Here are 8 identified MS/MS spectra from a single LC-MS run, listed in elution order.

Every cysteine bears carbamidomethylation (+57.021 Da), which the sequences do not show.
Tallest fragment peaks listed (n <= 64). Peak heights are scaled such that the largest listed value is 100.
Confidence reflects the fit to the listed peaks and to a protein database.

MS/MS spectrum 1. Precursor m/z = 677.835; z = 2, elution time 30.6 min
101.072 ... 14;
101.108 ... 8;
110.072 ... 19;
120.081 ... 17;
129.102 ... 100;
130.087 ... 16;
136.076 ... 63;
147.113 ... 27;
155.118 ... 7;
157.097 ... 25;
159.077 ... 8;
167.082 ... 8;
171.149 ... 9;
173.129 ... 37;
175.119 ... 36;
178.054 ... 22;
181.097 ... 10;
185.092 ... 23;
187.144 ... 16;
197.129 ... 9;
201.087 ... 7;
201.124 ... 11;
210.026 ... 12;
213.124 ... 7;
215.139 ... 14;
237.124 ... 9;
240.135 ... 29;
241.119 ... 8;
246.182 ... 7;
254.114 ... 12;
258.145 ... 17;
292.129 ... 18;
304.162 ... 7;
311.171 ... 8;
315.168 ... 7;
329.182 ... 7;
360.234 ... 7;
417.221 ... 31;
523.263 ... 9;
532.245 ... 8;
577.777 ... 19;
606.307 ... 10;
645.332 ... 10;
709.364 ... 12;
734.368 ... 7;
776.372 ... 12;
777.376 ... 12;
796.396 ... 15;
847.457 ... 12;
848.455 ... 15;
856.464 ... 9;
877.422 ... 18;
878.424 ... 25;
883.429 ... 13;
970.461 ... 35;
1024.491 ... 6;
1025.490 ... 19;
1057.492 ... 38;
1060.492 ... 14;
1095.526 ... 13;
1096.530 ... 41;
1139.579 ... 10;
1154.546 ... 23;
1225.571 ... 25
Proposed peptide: SLPSSSSSVNSFR
P(correct): 99%
Other contenders: none found
Mods: none | Calculated monoisotopic mass: 1353.6525 Da | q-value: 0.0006 | Observed mass: 1353.655 Da
Labelled peaks:
* 120.08 = immonium F
* 173.13 = a2
* 175.12 = y1
* 201.12 = b2
* 523.26 = y4
* 577.78 = y11^2+
* 709.36 = y6
* 796.40 = y7
* 883.43 = y8
* 970.46 = y9
* 1057.49 = y10
* 1154.55 = y11

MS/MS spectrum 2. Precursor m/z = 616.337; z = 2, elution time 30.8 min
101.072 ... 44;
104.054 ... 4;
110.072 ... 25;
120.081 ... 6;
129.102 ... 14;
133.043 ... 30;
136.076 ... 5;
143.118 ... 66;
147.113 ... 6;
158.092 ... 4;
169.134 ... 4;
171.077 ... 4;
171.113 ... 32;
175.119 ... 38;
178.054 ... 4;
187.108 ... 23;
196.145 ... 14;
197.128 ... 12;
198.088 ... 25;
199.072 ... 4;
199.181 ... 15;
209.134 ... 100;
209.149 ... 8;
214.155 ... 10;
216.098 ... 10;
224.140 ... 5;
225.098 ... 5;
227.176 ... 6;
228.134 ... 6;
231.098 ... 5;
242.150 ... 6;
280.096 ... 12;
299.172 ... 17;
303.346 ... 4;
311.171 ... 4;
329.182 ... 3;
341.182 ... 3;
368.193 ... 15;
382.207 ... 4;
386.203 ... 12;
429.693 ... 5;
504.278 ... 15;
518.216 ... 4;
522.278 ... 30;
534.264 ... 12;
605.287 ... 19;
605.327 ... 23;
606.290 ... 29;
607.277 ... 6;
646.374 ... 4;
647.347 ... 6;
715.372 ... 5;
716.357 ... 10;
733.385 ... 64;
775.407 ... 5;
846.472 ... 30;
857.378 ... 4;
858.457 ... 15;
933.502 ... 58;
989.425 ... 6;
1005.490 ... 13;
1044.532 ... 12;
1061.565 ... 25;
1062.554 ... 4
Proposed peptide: AVQSIQTSLER
P(correct): 99%
Other contenders: none found
Mods: none | Calculated monoisotopic mass: 1230.6568 Da | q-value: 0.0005 | Observed mass: 1230.659 Da
Labelled peaks:
* 101.07 = immonium Q
* 143.12 = a2
* 158.09 = y1-17
* 171.11 = b2
* 175.12 = y1
* 198.09 = QS-18 internal
* 214.16 = IQ-28 internal
* 216.10 = QS internal
* 228.13 = VQ internal
* 242.15 = IQ internal
* 299.17 = b3
* 311.17 = QSI-18 internal
* 329.18 = QSI internal
* 368.19 = b4-18
* 386.20 = b4
* 504.28 = y4
* 522.28 = y9-18^2+
* 605.33 = y5
* 715.37 = y6-18
* 716.36 = y6-17
* 733.39 = y6
* 846.47 = y7
* 933.50 = y8
* 1044.53 = y9-17
* 1061.57 = y9

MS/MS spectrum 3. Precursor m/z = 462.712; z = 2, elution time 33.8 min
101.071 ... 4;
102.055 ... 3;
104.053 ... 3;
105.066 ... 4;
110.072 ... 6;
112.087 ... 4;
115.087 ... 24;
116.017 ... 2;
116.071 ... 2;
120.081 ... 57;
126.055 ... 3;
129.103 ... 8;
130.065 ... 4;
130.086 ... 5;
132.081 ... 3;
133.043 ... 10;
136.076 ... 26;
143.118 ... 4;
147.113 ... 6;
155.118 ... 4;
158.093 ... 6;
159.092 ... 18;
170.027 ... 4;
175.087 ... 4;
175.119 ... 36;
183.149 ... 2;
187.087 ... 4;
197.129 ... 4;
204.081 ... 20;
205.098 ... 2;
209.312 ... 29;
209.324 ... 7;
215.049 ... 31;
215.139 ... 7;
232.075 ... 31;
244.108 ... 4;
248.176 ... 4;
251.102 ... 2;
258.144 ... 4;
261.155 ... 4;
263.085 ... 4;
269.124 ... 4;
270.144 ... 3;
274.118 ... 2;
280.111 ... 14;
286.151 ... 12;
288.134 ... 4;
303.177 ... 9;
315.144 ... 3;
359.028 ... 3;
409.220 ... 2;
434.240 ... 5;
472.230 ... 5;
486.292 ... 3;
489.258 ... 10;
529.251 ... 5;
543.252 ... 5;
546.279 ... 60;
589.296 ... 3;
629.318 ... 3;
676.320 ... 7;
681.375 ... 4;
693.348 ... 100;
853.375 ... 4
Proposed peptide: ACFGWQR
P(correct): 99%
Other contenders: none found
Mods: only the fixed ones | Calculated monoisotopic mass: 923.4072 Da | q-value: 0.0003 | Observed mass: 923.409 Da
Labelled peaks:
* 101.07 = immonium Q
* 112.09 = immonium R-17
* 120.08 = immonium F
* 133.04 = immonium C(cam)
* 158.09 = y1-17
* 159.09 = immonium W
* 175.12 = y1
* 204.08 = a2
* 205.10 = FG internal
* 232.08 = b2
* 244.11 = GW internal
* 286.15 = y2-17
* 303.18 = y2
* 315.14 = WQ internal
* 472.23 = y3-17
* 489.26 = y3
* 529.25 = y4-17
* 546.28 = y4
* 676.32 = y5-17
* 693.35 = y5
* 853.38 = y6

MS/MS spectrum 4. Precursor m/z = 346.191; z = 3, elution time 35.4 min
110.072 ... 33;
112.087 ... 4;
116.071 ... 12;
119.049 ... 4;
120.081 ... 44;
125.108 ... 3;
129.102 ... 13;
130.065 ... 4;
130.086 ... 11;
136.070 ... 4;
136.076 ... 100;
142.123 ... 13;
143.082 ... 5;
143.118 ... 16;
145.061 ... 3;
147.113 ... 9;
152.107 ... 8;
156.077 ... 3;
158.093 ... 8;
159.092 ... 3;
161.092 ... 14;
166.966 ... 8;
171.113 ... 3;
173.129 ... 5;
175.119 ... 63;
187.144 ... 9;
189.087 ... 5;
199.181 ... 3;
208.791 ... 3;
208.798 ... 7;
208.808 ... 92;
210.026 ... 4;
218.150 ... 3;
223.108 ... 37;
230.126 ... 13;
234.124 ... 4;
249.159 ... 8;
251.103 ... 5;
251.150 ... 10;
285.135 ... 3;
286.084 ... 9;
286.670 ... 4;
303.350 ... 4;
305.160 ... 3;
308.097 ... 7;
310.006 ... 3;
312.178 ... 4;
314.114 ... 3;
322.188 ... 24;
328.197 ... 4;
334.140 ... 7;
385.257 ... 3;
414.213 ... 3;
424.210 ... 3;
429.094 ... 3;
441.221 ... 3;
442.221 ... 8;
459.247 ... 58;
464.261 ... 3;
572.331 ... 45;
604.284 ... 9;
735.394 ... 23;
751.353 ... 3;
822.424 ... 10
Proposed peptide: LTSYLHFR
P(correct): 99%
Other contenders: none found
Mods: none | Calculated monoisotopic mass: 1035.5502 Da | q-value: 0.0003 | Observed mass: 1035.551 Da
Labelled peaks:
* 110.07 = immonium H
* 112.09 = immonium R-17
* 120.08 = immonium F
* 136.08 = immonium Y
* 158.09 = y1-17
* 161.09 = TS-28 internal
* 175.12 = y1
* 187.14 = a2
* 189.09 = TS internal
* 223.11 = SY-28 internal
* 230.13 = y3^2+
* 251.10 = SY internal
* 251.15 = LH internal
* 285.14 = HF internal
* 286.67 = y4^2+
* 305.16 = y2-17
* 322.19 = y2
* 414.21 = YLH internal
* 442.22 = y3-17
* 459.25 = y3
* 572.33 = y4
* 735.39 = y5
* 822.42 = y6

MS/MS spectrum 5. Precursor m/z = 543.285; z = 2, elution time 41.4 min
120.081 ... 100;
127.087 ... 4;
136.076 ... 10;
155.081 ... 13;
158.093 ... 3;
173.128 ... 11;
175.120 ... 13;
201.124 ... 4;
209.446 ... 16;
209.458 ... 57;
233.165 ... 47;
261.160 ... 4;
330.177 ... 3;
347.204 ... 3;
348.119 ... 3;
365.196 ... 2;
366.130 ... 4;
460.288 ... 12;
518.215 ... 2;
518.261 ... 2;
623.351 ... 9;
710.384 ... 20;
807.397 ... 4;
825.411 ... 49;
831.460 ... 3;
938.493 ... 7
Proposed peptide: FLDSYLATR
P(correct): 99%
Other contenders: none found
Mods: none | Calculated monoisotopic mass: 1084.5553 Da | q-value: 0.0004 | Observed mass: 1084.555 Da
Labelled peaks:
* 120.08 = immonium F
* 136.08 = immonium Y
* 158.09 = y1-17
* 175.12 = y1
* 233.17 = a2
* 261.16 = b2
* 330.18 = y3-17
* 347.20 = y3
* 348.12 = DSY-18 internal
* 366.13 = DSY internal
* 460.29 = y4
* 623.35 = y5
* 710.38 = y6
* 807.40 = y7-18
* 825.41 = y7
* 938.49 = y8

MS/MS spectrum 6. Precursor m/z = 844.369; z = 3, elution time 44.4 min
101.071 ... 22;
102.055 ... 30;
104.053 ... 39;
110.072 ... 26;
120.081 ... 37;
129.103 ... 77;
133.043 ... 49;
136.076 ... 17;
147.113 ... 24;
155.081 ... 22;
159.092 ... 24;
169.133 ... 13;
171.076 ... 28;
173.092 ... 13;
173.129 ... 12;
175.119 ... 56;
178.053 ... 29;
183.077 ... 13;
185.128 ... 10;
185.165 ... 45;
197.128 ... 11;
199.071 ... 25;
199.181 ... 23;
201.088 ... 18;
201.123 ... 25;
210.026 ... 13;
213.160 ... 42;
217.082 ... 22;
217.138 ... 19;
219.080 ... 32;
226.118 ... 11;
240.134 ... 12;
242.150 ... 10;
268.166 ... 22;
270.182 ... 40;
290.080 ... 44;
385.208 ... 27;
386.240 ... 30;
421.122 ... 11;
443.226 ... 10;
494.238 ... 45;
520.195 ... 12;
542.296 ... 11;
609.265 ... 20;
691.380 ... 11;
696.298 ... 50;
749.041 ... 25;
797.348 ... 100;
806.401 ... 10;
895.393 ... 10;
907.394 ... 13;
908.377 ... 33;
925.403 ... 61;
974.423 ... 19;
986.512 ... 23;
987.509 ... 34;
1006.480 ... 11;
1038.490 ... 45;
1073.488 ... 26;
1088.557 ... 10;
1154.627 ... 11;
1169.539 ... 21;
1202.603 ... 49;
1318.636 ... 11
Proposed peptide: AKQDVEDMGVCEMLQTSDSTMR
P(correct): 99%
Other contenders: none found
Mods: only the fixed ones | Calculated monoisotopic mass: 2530.0808 Da | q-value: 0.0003 | Observed mass: 2530.085 Da
Labelled peaks:
* 101.07 = immonium Q
* 102.06 = immonium E
* 104.05 = immonium M
* 133.04 = immonium C(cam)
* 175.12 = y1
* 421.12 = CEM internal
* 443.23 = b4
* 494.24 = y4
* 542.30 = b5
* 609.27 = y5
* 696.30 = y6
* 797.35 = y7
* 907.39 = y8-18
* 908.38 = y8-17
* 925.40 = y8
* 974.42 = b9
* 1038.49 = y9
* 1073.49 = b10
* 1169.54 = y10

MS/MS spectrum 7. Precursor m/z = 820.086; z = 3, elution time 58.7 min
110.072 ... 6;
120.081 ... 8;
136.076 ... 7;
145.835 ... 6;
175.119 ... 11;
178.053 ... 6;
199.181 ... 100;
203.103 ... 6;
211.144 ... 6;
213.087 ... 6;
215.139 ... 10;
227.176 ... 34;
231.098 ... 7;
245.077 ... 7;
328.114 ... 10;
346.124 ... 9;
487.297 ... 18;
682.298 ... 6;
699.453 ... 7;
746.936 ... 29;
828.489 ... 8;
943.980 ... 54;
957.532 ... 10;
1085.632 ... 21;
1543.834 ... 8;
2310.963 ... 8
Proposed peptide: IITEDPDMTDELKEEIVQLAR
P(correct): 90%
Other contenders: none found
Mods: none | Calculated monoisotopic mass: 2457.2309 Da | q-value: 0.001 | Observed mass: 2457.236 Da
Labelled peaks:
* 175.12 = y1
* 199.18 = a2
* 203.10 = TE-28 internal
* 213.09 = DP internal
* 215.14 = IT internal
* 227.18 = b2
* 231.10 = TE internal
* 245.08 = ED internal
* 328.11 = DPD internal
* 346.12 = TED internal
* 487.30 = y4
* 699.45 = y6
* 828.49 = y7
* 943.98 = y16^2+
* 957.53 = y8
* 1085.63 = y9
* 1543.83 = y13

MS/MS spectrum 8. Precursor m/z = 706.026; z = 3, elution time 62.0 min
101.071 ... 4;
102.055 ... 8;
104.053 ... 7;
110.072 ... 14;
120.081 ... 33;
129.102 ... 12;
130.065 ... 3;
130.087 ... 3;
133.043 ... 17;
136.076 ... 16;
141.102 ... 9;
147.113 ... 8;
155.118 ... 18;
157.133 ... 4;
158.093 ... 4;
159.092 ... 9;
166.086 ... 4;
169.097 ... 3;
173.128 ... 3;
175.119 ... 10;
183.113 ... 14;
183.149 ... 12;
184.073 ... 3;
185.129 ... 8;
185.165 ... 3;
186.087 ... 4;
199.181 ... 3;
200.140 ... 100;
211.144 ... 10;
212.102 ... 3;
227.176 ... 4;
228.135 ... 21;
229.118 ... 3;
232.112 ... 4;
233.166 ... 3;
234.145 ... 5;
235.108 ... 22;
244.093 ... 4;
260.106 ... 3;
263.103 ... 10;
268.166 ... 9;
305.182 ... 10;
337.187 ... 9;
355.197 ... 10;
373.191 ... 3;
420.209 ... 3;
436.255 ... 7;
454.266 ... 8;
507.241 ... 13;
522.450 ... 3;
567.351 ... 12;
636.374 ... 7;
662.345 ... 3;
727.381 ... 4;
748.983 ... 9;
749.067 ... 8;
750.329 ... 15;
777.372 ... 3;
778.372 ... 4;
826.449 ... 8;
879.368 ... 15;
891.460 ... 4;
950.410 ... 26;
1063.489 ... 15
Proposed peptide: NIPLGSVLCVLAENESDASK
P(correct): 99%
Other contenders: none found
Mods: only the fixed ones | Calculated monoisotopic mass: 2115.0518 Da | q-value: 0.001 | Observed mass: 2115.056 Da
Labelled peaks:
* 102.06 = immonium E
* 129.10 = y1-18
* 130.09 = y1-17
* 133.04 = immonium C(cam)
* 147.11 = y1
* 200.14 = a2
* 228.14 = b2
* 234.15 = y2
* 268.17 = PLG internal
* 305.18 = y3
* 355.20 = PLGS internal
* 373.19 = VLC internal
* 420.21 = y4
* 454.27 = PLGSV internal
* 507.24 = y5
* 567.35 = PLGSVL internal
* 750.33 = y7
* 879.37 = y8
* 950.41 = y9
* 1063.49 = y10

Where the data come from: The sample under study is from Macrostomum lignano. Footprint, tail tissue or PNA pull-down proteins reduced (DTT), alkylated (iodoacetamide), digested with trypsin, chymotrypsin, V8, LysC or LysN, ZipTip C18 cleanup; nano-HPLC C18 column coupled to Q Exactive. Sample conditions: strain: DV1; material: tail tissue; extract: deglycosylated. Digestion of the proteins employed trypsin. Measured on Q Exactive (HCD).